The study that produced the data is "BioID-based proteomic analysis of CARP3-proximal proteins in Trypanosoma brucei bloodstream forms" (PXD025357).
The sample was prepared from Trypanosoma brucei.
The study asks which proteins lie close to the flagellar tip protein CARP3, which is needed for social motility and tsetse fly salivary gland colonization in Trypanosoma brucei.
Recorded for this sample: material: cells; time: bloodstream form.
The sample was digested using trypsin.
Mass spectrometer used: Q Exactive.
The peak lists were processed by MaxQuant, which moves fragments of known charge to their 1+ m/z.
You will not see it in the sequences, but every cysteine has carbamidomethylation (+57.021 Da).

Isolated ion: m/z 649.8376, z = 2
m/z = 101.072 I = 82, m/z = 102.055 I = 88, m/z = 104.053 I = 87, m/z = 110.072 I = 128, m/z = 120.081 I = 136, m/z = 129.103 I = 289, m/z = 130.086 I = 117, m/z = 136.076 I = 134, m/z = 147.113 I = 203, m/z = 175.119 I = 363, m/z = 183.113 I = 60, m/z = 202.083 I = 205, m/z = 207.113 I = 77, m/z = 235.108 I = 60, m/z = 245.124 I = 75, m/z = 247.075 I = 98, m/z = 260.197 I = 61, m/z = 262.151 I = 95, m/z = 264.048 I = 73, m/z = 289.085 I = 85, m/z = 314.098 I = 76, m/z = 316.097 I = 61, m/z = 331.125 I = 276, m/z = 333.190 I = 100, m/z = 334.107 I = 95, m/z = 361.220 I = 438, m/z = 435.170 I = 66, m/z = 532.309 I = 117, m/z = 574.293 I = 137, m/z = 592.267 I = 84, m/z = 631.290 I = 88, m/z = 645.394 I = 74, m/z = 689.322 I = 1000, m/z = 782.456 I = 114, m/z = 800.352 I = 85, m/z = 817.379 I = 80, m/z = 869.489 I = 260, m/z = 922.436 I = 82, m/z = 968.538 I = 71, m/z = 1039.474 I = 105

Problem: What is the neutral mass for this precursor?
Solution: With 1.00728 as the proton mass, (m/z − 1.00728) × 2 = 1297.661 Da.

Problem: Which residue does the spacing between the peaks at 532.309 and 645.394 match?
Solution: The peaks are 113.085 apart, matching leucine or isoleucine (L/I) with residue mass 113.084.

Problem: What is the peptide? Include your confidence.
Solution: SNEVSHLSANLK [confident]

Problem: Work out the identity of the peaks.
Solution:
147.113  y1
260.197  y2
532.309  y5
645.394  y6
782.456  y7
869.489  y8
202.083  b2
331.125  b3
1039.474  b10
129.103  y1-H2O
130.086  y1-NH3
314.098  b3-NH3
102.055  imm. E
110.072  imm. H

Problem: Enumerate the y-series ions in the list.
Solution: y1, y2, y5, y6, y7 and y8.

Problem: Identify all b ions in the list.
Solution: b2, b3 and b10.

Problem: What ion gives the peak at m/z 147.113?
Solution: The peak at m/z 147.113 is assigned to y1, which represents the last residue (K), charge 1+.